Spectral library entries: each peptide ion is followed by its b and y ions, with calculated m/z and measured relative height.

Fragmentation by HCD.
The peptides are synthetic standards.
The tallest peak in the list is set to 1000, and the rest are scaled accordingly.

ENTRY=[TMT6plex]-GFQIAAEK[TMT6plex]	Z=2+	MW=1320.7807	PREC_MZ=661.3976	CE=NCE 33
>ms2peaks
- (287.192 284) = b1
- (376.276 589) = y1
- (434.260 354) = b2
- (505.318 284) = y2
- (562.319 709) = b3
- (576.355 404) = y3
- (647.393 1000) = y4
- (675.403 489) = b4
- (746.440 347) = b5
- (760.477 277) = y5
- (817.477 206) = b6
- (888.535 142) = y6
- (946.520 199) = b7
- (1035.604 64) = y7

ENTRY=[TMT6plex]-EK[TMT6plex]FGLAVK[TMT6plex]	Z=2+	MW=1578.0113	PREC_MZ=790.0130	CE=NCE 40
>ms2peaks
- (359.213 340) = b1
- (376.276 1000) = y1
- (460.784 80) = b4²⁺
- (475.344 390) = y2
- (517.326 80) = b5²⁺
- (546.381 400) = y3
- (552.845 130) = b6²⁺
- (610.910 240) = y7²⁺
- (659.465 140) = y4
- (716.471 960) = b2
- (863.555 540) = y6
- (920.561 410) = b4
- (1033.645 650) = b5
- (1104.682 670) = b6
- (1203.750 360) = b7
- (1220.813 170) = y7

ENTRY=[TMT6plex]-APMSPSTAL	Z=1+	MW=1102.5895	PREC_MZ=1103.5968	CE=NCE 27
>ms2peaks
- (301.207 530) = b1
- (398.260 50) = b2
- (488.271 310) = y5
- (529.301 290) = b3
- (575.304 130) = y6
- (616.333 910) = b4
- (800.417 130) = b6
- (803.397 1000) = y8
- (901.465 260) = b7
- (972.502 380) = b8

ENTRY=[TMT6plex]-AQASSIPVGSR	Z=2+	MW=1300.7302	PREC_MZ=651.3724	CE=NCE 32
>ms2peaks
- (175.119 380) = y1
- (262.151 30) = y2
- (301.207 520) = b1
- (319.172 70) = y3
- (358.208 50) = y7²⁺
- (418.241 30) = y4
- (429.266 330) = b2
- (500.303 200) = b3
- (515.294 440) = y5
- (587.335 150) = b4
- (628.378 100) = y6
- (674.367 500) = b5
- (715.410 100) = y7
- (787.451 1000) = b6
- (802.442 280) = y8
- (873.479 360) = y9
- (884.504 20) = b7
- (983.572 190) = b8
- (1001.537 480) = y10
- (1040.594 60) = b9
- (1127.626 160) = b10

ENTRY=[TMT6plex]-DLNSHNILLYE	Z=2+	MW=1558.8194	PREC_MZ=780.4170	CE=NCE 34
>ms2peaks
- (311.124 30) = y2
- (345.197 30) = b1
- (398.711 230) = b5²⁺
- (455.733 1000) = b6²⁺
- (512.275 330) = b7²⁺
- (568.817 90) = b8²⁺
- (572.324 20) = b3
- (625.359 10) = b9²⁺
- (659.356 40) = b4
- (796.415 10) = b5
- (910.458 10) = b6